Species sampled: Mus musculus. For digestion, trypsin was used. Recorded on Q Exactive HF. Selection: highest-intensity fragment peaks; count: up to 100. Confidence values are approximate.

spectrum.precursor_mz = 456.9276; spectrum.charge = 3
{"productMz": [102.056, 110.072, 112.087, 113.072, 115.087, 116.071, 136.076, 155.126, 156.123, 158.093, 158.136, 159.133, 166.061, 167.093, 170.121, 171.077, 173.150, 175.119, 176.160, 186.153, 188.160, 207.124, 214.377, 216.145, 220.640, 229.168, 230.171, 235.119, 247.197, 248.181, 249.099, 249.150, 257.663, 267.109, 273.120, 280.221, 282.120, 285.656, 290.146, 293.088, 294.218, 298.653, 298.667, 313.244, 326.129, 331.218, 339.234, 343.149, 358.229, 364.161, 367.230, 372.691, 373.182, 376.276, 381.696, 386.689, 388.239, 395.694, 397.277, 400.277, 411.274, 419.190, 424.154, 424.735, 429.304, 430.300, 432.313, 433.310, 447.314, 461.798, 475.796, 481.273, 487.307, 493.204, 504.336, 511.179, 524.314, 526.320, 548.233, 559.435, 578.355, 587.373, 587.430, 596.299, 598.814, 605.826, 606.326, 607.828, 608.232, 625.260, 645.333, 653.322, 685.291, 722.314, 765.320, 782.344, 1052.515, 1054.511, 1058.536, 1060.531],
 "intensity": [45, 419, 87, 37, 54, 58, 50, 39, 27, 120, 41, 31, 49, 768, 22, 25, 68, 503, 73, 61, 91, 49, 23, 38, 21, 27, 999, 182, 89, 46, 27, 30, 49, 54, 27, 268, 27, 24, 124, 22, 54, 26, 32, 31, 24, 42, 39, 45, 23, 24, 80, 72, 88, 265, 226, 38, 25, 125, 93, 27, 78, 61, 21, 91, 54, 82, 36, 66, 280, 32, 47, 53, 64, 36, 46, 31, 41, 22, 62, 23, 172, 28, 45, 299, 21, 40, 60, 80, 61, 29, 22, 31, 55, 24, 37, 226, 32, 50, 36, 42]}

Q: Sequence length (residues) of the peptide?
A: 7 residues in total.

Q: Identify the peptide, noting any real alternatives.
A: (tmt)-K(tmt)PHEEDR
Confidence: secure

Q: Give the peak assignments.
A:
102.06 → immonium E
110.07 → immonium H
112.09 → immonium R-NH3
158.09 → y1-NH3
175.12 → y1
230.17 → cleaved tag
273.12 → y2-NH3
290.15 → y2
294.22 → b1(2+)
343.15 → y5(2+)
364.16 → int. PHE
411.27 → b3(2+)
419.19 → y3
475.80 → b4(2+)
493.20 → int. PHEE
511.18 → int. HEED
548.23 → y4
559.44 → a1
587.43 → b1
608.23 → int. PHEED
685.29 → y5
765.32 → y6-NH3
782.34 → y6

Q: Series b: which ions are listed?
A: b1, b3 and b4.

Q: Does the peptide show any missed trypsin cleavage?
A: None present.

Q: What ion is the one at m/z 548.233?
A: It is y4 at m/z 548.233: the last 4 residues (EEDR), charge 1+.

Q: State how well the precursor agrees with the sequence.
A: Expected m/z 456.9260; deviation +3.4 ppm.